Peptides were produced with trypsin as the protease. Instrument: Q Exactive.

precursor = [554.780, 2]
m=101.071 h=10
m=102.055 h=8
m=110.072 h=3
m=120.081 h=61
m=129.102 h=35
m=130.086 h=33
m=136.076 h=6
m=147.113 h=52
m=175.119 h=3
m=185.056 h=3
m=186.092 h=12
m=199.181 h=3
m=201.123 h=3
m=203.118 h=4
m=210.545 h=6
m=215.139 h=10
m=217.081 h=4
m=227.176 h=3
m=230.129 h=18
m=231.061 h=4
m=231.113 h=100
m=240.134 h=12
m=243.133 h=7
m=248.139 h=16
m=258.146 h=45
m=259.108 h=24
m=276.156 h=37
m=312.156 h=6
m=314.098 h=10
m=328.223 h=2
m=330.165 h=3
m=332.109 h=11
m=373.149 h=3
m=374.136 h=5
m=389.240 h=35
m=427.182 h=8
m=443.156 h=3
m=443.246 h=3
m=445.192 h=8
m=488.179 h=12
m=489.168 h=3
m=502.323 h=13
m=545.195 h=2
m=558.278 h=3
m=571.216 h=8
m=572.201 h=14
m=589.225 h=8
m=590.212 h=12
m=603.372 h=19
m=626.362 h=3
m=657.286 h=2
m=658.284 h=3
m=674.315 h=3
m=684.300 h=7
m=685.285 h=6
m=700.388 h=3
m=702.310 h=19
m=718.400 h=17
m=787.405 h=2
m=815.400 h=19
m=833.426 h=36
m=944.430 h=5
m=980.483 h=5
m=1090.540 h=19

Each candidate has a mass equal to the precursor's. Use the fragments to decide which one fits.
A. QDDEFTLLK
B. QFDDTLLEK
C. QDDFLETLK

Choice B (QFDDTLLEK).

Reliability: 0.99
Peak assignments: a1+ = 101.071; imm E = 102.055; imm F = 120.081; y1-H2O+ = 129.102; y1-NH3+ = 130.086; y1+ = 147.113; int. LL-CO = 199.181; int. TL = 215.139; int. DT = 217.081; int. LL = 227.176; int. DD = 231.061; int. LE = 243.133; a2+ = 248.139; y2-H2O+ = 258.146; b2-NH3+ = 259.108; y2+ = 276.156; int. DTL-H2O = 312.156; int. DDT-H2O = 314.098; int. TLL = 328.223; int. DTL = 330.165; int. DDT = 332.109; b3-H2O+ = 373.149; b3-NH3+ = 374.136; y3+ = 389.240; int. DDTL = 445.192; b4-H2O+ = 488.179; y4+ = 502.323; b5-H2O+ = 589.225; b5-NH3+ = 590.212; y5+ = 603.372; y6-H2O+ = 700.388; b6-H2O+ = 702.310; y6+ = 718.400; b7-H2O+ = 815.400; y7+ = 833.426; b8-H2O+ = 944.430